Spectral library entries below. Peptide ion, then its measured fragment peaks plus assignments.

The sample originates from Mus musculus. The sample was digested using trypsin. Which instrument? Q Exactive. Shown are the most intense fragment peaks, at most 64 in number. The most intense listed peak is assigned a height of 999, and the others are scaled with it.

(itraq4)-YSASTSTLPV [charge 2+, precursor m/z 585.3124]
<peaks>
110.071 (23)
120.081 (14)
136.076 (32) immonium Y
145.108 (61) cleaved tag
153.066 (16)
158.092 (11)
159.092 (16)
169.134 (35)
175.119 (57)
188.151 (11)
202.130 (21)
215.139 (999) y2
280.178 (15) a1
287.184 (15)
291.215 (77)
294.145 (15)
308.173 (74) b1
318.659 (11)
321.204 (13)
328.223 (13) y3
344.171 (14)
347.169 (16)
353.170 (29)
372.239 (18)
395.205 (49) b2
422.254 (27)
438.247 (37) a3
441.224 (24)
448.232 (38) b3-H2O
450.247 (23)
458.251 (41)
466.242 (197) b3
525.279 (21) a4
535.264 (125) b4-H2O
553.274 (140) b4
558.339 (12)
592.281 (24)
608.317 (13)
610.294 (13)
618.301 (60)
626.328 (17) a5
636.312 (121) b5-H2O
654.322 (75) b5
679.317 (17)
705.333 (80)
711.338 (18)
711.450 (19)
713.360 (14) a6
723.343 (130) b6-H2O
741.355 (46) b6
762.352 (11)
780.362 (53)
788.371 (19)
798.374 (18)
806.381 (235)
814.407 (17) a7
820.433 (34)
823.394 (12)
824.392 (206) b7-H2O
842.402 (19) b7
882.401 (17)
937.478 (18) b8-H2O
953.437 (38)
1024.472 (76)
</peaks>
Confidence in the match: confident